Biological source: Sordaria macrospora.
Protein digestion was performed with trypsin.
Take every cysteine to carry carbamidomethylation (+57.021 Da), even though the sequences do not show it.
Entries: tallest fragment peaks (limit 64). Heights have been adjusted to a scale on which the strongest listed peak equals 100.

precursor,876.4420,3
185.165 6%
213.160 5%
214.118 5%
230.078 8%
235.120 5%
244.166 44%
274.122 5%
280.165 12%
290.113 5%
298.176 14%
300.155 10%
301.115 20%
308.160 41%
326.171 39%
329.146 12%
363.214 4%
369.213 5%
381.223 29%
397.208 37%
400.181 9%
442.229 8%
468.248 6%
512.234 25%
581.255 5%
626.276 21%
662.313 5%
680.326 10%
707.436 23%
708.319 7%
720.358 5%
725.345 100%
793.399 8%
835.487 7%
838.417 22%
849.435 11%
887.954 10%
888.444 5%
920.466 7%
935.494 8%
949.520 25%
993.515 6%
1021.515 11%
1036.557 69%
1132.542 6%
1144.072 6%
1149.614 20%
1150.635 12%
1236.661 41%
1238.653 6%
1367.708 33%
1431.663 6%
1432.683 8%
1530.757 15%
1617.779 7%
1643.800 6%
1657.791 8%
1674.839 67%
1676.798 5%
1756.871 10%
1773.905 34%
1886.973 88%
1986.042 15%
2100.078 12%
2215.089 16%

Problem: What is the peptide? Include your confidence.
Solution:
1. (-17.03)-QTIADNVLVGSYM(+15.99)SLSNQGGLVHPK [0.99]

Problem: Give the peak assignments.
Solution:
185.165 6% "VL-CO internal"
213.160 5% "VL internal"
214.118 5% "NV internal"
230.078 8% "DN internal"
235.120 5% "HP internal"
244.166 44% "y2"
274.122 5% "none"
280.165 12% "none"
290.113 5% "none"
298.176 14% "a3"
300.155 10% "IAD internal"
301.115 20% "ADN internal"
308.160 41% "b3-H2O"
326.171 39% "b3"
329.146 12% "DNV internal"
363.214 4% "y3-H2O"
369.213 5% "a4"
381.223 29% "y3"
397.208 37% "b4"
400.181 9% "ADNV internal"
442.229 8% "DNVL internal"
468.248 6% "none"
512.234 25% "b5"
581.255 5% "none"
626.276 21% "b6"
662.313 5% "none"
680.326 10% "none"
707.436 23% "none"
708.319 7% "b7-NH3"
720.358 5% "none"
725.345 100% "b7"
793.399 8% "none"
835.487 7% "none"
838.417 22% "none"
849.435 11% "none"
887.954 10% "none"
888.444 5% "none"
920.466 7% "b9-NH3"
935.494 8% "none"
949.520 25% "y9"
993.515 6% "none"
1021.515 11% "none"
1036.557 69% "y10"
1132.542 6% "none"
1144.072 6% "none"
1149.614 20% "none"
1150.635 12% "none"
1236.661 41% "y12"
1238.653 6% "none"
1367.708 33% "none"
1431.663 6% "none"
1432.683 8% "none"
1530.757 15% "none"
1617.779 7% "none"
1643.800 6% "none"
1657.791 8% "none"
1674.839 67% "none"
1676.798 5% "none"
1756.871 10% "none"
1773.905 34% "none"
1886.973 88% "none"
1986.042 15% "none"
2100.078 12% "none"
2215.089 16% "none"

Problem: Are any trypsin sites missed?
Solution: Zero.

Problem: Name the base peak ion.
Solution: At m/z 725.345: b7, corresponding to the first 7 residues (QTIADNV), charge 1+.

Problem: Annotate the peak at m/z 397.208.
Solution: The peak at m/z 397.208 is assigned to b4, which represents the first 4 residues (QTIA), charge 1+.

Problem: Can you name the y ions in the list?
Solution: y2, y3, y9, y10 and y12.